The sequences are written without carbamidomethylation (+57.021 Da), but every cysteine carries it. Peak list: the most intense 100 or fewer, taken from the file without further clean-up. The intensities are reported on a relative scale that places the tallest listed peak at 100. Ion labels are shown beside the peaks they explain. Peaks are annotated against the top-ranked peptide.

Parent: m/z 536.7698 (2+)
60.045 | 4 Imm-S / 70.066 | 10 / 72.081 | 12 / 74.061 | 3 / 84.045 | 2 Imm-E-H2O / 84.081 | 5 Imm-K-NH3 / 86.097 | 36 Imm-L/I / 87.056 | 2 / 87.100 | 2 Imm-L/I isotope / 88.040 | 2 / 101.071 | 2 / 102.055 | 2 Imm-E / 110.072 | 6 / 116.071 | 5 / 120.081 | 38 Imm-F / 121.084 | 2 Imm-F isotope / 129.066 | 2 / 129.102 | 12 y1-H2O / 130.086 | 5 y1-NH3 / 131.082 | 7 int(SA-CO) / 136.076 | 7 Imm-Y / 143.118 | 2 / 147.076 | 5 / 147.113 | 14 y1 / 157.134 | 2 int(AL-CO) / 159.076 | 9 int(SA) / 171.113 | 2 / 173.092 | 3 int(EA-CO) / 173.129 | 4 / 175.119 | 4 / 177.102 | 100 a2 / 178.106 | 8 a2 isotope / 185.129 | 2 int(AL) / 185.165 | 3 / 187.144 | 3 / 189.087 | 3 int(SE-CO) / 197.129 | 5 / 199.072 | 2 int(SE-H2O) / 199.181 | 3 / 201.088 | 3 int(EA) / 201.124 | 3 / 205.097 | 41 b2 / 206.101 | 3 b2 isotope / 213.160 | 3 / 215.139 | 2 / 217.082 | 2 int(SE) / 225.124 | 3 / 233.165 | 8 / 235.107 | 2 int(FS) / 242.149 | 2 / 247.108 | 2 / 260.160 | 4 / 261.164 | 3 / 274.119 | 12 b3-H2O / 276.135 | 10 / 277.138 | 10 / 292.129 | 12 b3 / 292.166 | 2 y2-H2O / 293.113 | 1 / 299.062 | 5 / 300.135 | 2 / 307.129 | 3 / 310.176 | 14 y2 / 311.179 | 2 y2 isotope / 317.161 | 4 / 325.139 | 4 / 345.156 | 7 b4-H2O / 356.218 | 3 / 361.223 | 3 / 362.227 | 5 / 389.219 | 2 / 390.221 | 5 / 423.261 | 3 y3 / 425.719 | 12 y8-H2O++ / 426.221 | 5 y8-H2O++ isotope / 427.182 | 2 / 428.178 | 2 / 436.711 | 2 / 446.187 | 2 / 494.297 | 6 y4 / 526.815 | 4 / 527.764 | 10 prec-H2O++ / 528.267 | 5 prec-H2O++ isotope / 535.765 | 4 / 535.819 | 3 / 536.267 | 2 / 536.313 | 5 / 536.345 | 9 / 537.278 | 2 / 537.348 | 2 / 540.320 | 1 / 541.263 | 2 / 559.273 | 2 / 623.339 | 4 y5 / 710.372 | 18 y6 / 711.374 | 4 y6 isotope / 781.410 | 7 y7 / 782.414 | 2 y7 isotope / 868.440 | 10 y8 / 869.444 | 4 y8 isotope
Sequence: GFSASEALYK, 99%
PTMs: none
Elemental formula: C49H73N11O16
Mass error: +1.3 ppm
Intensity explained: 69%
Cleavages seen: 8 of 9
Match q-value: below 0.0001
Species: Cryptococcus neoformans

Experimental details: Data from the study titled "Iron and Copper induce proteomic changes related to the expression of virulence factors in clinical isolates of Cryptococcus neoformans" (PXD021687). The sample was prepared from Cryptococcus neoformans VNI. Sample details: strain: clinical isolate 2807 (VNI); material: cytoplasmic protein extract of yeast cells; medium: minimal medium. Digestion enzyme: trypsin. The mass spectrometer was Q Exactive HF.